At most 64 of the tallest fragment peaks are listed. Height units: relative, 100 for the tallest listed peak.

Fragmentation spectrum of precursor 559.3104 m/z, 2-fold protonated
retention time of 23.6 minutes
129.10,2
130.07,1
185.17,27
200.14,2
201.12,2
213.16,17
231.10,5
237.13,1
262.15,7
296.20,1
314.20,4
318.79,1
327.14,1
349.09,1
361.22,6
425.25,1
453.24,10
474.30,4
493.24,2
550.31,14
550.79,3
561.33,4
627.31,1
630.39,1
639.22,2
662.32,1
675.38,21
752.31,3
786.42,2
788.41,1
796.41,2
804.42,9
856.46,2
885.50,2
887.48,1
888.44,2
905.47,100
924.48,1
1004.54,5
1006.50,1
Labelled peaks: 185.17 = a2, 213.16 = b2, 231.10 = int TE, 262.15 = y2, 296.20 = b3-18, 314.20 = b3, 361.22 = y3, 453.24 = y8(2+), 474.30 = y4, 550.31 = precursor-18(2+), 550.79 = precursor-17(2+), 561.33 = y5, 675.38 = y6, 786.42 = y7-18, 804.42 = y7, 856.46 = b8, 888.44 = y8-17, 905.47 = y8, 1004.54 = y9
Proposed sequence: LVTENSLVSR
Probability correct: 90%
Modified residues: none
Calculated monoisotopic mass: 1116.6139 Da
Precursor mass error: -6.8 ppm
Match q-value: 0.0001
Precursor neutral mass: 1116.606 Da
Order taken from the database: S9-R10

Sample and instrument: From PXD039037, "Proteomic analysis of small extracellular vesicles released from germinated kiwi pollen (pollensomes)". Taxon: Actinidia chinensis. Sample details: material: extracellular vesicles from pollen; treatment: germinated pollen; medium: germination medium (10% sucrose, boric acid, calcium nitrate). Protease: trypsin. What were the spectra measured on? TripleTOF 6600.